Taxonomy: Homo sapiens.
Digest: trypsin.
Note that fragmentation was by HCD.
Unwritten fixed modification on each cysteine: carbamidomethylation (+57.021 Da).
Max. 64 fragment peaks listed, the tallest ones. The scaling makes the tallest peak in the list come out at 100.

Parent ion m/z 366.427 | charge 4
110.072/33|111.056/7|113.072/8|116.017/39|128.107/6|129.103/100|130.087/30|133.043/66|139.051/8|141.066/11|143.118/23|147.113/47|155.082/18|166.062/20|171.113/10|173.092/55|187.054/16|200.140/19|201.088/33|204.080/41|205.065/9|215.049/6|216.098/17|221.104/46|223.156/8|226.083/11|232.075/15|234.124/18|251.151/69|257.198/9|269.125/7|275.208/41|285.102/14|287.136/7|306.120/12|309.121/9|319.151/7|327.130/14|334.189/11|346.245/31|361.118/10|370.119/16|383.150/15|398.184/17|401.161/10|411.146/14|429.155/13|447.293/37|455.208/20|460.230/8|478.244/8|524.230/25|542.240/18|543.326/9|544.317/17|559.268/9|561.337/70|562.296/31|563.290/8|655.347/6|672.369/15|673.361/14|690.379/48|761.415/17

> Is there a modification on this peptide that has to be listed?
Yes. Reportable: oxidation on M3.

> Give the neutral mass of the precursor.
A neutral mass of 1461.679 Da follows from (m/z − 1.00728) × 4.

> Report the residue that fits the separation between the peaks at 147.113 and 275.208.
The difference is 128.095, which corresponds to lysine (K), residue mass 128.095.

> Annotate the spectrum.
110.07: immonium H; 129.10: y1-18; 130.09: y1-17; 133.04: immonium C(cam); 147.11: y1; 155.08: int TA-18; 173.09: int TA; 200.14: int AK; 201.09: int AE; 204.08: int CA-28; 205.07: int M[Oxidation]G; 216.10: int NT; 223.16: a2; 232.08: int CA; 251.15: b2; 257.20: y2-18; 269.13: int NTA-18; 275.21: y2; 285.10: int HM[Oxidation]; 287.14: int NTA; 334.19: b3-64; 346.25: y3; 361.12: int CAE; 398.18: b3; 429.16: int HM[Oxidation]GS; 447.29: y4; 455.21: b4; 478.24: b5-64; 524.23: b5-18; 542.24: b5; 543.33: y5-18; 561.34: y5; 672.37: y6-18; 690.38: y6; 761.42: y7

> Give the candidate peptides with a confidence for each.
IHM[Oxidation]GSCAENTAKK
Confidence in the match: very high

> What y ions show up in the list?
y1, y2, y3, y4, y5, y6 and y7.